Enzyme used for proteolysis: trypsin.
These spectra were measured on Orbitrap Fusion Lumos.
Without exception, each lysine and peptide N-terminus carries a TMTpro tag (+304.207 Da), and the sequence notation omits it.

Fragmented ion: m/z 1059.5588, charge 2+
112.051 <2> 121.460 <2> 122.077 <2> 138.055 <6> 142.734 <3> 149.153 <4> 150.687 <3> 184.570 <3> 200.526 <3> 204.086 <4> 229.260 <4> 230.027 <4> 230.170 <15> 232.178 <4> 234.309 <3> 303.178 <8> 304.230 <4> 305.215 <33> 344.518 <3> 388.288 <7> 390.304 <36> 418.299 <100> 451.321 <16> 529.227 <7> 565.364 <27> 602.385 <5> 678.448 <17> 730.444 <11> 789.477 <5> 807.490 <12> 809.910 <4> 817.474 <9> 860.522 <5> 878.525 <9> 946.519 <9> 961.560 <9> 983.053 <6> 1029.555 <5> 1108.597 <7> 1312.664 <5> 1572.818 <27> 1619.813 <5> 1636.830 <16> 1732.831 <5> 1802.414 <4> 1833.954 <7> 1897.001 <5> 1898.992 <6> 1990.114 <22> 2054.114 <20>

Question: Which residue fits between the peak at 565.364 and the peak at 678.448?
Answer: The distance between the peaks is 113.084, which fits the residue mass of leucine or isoleucine (L/I), 113.084.

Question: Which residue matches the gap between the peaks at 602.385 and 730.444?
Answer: The step is 128.059; glutamine (Q) has residue mass 128.059 and matches it.

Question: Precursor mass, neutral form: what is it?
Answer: Taking the proton mass 1.00728 off the m/z and then multiplying by 2 gives 2117.103 Da.

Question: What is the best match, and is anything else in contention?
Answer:
  LPSQSEM(ox)M(ox)AEINK (confident, 99%)

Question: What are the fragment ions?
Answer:
b1: 418.30
a1: 390.30
whole tag: 305.22
y2: 565.36
y3: 678.45
y1: 451.32
y12-CH4SO: 1636.83
y4: 807.49
b4: 730.44
y5: 878.53
b6: 946.52
b5: 817.47
y6-CH4SO: 961.56
int(PSQSE): 529.23
y7-CH4SO: 1108.60
b7-CH4SO: 1029.56
y5-H2O: 860.52
b3: 602.39
y4-H2O: 789.48

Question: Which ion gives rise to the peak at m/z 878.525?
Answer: m/z 878.525 is identified as y5, representing the last 5 residues (AEINK), charge 1+.

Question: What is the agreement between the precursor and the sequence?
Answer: Theoretical m/z = 1059.5570, thus error = +1.7 ppm.

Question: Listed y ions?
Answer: y1, y2, y3, y4 and y5.

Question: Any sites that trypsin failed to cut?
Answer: No missed sites.